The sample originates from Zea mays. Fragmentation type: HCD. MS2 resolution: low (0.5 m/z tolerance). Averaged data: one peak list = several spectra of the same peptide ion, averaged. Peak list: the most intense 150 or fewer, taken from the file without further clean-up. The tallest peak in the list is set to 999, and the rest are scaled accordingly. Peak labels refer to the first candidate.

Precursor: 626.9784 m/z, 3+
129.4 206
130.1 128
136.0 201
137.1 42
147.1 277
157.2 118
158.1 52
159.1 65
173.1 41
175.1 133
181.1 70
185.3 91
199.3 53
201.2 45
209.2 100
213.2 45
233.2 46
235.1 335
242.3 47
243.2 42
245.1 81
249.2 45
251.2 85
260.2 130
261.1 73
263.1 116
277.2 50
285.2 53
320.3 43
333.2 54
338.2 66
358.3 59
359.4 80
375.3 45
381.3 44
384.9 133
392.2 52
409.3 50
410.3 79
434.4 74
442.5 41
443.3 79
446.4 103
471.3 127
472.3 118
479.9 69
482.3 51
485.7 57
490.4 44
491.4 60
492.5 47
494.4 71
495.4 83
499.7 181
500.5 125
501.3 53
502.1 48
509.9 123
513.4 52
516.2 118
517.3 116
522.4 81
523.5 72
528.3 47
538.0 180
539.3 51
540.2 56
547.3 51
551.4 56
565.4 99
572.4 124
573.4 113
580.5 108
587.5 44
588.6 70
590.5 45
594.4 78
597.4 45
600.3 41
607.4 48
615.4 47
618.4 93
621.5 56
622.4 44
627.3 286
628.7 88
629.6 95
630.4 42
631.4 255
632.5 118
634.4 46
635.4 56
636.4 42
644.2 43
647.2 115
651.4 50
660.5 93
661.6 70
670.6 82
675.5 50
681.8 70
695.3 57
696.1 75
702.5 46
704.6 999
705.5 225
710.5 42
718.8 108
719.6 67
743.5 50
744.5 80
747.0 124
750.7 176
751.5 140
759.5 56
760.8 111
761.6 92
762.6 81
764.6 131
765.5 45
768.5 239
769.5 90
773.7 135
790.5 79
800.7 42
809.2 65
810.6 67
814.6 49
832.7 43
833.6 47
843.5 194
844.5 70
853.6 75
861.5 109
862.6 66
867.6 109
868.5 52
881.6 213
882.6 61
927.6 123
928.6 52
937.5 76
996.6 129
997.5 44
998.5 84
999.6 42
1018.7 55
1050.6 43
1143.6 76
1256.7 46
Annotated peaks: 147.1 y1 +K, 260.2 y2 +I, 359.4 y3 +V, 587.5 y5 +DI, 750.7 y6 +Y, 881.6 y7 +M, 1018.7 y8 +H, 509.9 y8(2+), 631.4 y11(2+) +GSV, 773.7 y13(2+) +HF, 516.2 y13(3+), 263.1 b2 +DF, 471.3 b4 +AH, 618.4 b5 +F, 675.5 b6 +G, 861.5 b8 +SV, 998.5 b9 +H, 499.7 b9(2+), 565.4 b10(2+) +M, 647.2 b11(2+) +Y, 704.6 b12(2+) +D, 760.8 b13(2+) +I, 245.1 b2-H2O, 843.5 b8-H2O, 235.1 a2, 136.0 immonium Y, 844.5 b8-H2O 13C, 862.6 b8 13C, 999.6 b9 13C
Match: DFAHFGSVHMYDIVIK - confident
Chemical formula: C88H127N21O23S
Explained intensity: 34%
Backbone bonds with an ion: 13 of 15
Order not fixed by the main ion series: D1-F2, S7-V8